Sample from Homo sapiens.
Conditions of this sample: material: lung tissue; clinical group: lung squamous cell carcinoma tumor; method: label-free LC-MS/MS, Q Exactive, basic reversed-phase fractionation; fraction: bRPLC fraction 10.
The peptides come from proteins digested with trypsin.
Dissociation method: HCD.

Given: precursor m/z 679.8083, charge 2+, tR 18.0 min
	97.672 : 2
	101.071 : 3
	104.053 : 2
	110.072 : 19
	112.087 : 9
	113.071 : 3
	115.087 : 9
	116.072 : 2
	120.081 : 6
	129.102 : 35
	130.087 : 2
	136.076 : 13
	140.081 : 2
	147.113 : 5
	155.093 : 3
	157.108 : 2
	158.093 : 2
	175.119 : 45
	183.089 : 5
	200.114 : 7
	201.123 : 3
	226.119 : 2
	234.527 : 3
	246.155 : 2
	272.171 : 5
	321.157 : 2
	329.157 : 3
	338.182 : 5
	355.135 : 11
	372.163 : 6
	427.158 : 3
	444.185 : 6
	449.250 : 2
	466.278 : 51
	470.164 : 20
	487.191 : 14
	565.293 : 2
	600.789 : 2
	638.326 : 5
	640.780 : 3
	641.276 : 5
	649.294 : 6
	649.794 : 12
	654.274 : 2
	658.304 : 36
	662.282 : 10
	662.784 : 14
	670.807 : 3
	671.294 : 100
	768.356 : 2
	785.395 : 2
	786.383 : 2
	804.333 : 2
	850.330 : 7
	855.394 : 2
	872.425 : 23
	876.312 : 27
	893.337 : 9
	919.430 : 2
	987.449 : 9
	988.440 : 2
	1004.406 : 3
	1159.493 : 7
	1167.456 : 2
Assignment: (+43.01)-RGDDSFGDKYR (prob. 0.99)
Modified residues: carbamylation on the N-terminus; Calculated mass: 1357.6011 Da; Explained intensity: 63%; Bonds covered: 8 of 10; Protein: Eukaryotic translation initiation factor 4B (EIF4B, P23588); Observed mass: 1357.602 Da; Stretches of unproven order: G2-D3, G7-D8
Marked peaks: 112.087 = imm R-NH3; 120.081 = imm F; 136.076 = imm Y; 157.108 = y1-H2O; 158.093 = y1-NH3; 175.119 = y1; 200.114 = b1; 321.157 = y2-NH3; 338.182 = y2; 355.135 = b3-NH3; 372.163 = b3; 449.250 = y3-NH3; 466.278 = y3; 470.164 = b4-NH3; 487.191 = b4; 638.326 = y5; 670.807 = p-H2O++; 671.294 = p-NH3++; 785.395 = y6; 855.394 = y7-NH3; 872.425 = y7; 876.312 = b8-NH3; 893.337 = b8; 987.449 = y8; 1004.406 = b9-NH3; 1159.493 = y10